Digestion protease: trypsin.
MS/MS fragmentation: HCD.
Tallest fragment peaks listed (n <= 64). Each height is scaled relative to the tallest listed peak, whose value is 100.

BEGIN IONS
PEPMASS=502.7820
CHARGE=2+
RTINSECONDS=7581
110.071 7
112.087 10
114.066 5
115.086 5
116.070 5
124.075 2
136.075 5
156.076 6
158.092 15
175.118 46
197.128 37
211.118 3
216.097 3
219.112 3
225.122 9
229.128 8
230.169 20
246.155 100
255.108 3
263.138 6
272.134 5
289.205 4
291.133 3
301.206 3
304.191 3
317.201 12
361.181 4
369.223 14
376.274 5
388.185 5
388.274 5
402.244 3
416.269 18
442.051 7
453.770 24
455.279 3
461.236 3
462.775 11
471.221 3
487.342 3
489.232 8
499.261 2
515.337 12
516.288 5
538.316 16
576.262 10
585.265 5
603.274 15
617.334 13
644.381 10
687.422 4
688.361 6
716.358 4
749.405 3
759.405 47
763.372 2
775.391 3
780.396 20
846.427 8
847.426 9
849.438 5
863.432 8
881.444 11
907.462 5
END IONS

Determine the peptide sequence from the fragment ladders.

With m/z 502.7820 and charge 2+, the precursor has a neutral mass of 1003.549 Da.

y series, C-terminal residue first, counted from water plus a proton (19.018):
y1 175.118: +156.100 = R
y2 246.155: +71.037 = A
y3 361.181: +115.026 = D
y ion 688.361: +327.180 = a gap (residues unknown)
Subtract the last y ion from the whole peptide (MH+): 316.20 = S with the terminal +229.16

b series, read from the N-terminus, beginning at a proton (1.007):
b1 317.201: +316.194 = S with the terminal +229.16
b2 416.269: +99.068 = V
b3 515.337: +99.068 = V
b4 644.381: +129.044 = E
b5 759.405: +115.024 = D
Gap between the last b ion and the whole peptide (MH+, less water): 227.14 = possibly A + R, or L/I + N, or Q + V (order not shown)

Matched peptide: (tmt)-SVVEDAR. Calculated mass: 1003.550 Da.

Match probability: 0.99
What each peak is:
imm(R-NH3) 112.087
y1-NH3 158.092
y1 175.118
y2-NH3 229.128
whole tag 230.169
y2 246.155
a1 289.205
b1 317.201
y3 361.181
a2 388.274
b2 416.269
a3 487.342
b3 515.337
b4 644.381
y6 688.361
b5 759.405